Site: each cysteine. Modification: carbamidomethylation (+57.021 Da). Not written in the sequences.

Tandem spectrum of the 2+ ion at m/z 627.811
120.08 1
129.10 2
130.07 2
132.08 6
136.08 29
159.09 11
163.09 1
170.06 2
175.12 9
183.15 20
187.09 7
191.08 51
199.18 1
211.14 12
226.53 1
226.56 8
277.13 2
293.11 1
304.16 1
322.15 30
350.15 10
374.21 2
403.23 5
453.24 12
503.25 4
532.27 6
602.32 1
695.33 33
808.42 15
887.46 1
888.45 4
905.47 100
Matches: {"YWPLYEVER": "99%"}
Modified residues: none
Protein: 2-oxoacid:ferredoxin oxidoreductase, beta subunit (Ferpe_1200, H9UCP5)
Organism: Fervidobacterium pennivorans
Peptide ends: one end was not made by the enzyme
Order taken from the database: Y1-W2
Fragment ions:
136.08  Y immonium
159.09  W immonium
175.12  y(1)
183.15  int. PL-CO
211.14  int. PL
293.11  int. YE
304.16  y(2)
322.15  a(2)
350.15  b(2)
374.21  int. PLY
403.23  y(3)
453.24  y(7) 2+
503.25  int. PLYE
532.27  y(4)
602.32  int. PLYEV
695.33  y(5)
808.42  y(6)
887.46  y(7)-H2O
888.45  y(7)-NH3
905.47  y(7)

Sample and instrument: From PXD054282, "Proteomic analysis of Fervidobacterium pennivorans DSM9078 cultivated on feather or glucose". The sample was sourced from Fervidobacterium pennivorans DSM 9078. Experimental condition: strain: DSM 9078; genome: CP003260. Proteins were subjected to digestion with trypsin. Mass spectrometer used: Orbitrap Exploris 480.